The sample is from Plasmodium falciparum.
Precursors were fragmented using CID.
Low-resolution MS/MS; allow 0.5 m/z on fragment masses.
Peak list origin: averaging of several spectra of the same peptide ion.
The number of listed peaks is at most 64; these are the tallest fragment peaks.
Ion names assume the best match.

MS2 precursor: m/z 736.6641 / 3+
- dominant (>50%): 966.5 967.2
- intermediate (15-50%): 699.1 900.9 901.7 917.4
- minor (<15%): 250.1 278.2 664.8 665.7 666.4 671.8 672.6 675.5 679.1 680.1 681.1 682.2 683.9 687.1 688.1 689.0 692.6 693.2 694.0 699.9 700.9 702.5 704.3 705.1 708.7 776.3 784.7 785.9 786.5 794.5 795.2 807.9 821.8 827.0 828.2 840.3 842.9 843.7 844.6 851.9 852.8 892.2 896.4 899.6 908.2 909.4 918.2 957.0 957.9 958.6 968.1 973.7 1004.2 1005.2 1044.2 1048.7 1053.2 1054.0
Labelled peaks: y11 2+ 664.8, y14 2+ +NLE 842.9, y15 2+ +D 900.9, y17 3+ +YM 699.1, b2 +NY 278.2, b16 2+ 967.2, y15-H3PO4 2+ 851.9, y16-H3PO4 2+ 917.4, a2 250.1, prec-H3PO4 3+ 704.3
Candidate sequences:
1. NYMDNLES(ph)STEDDIIIKK [0.40]
2. NYMDNLESS(ph)TEDDIIIKK [0.30]
3. NYMDNLESST(ph)EDDIIIKK [0.20]
Positional isomers that this scan does not fully resolve.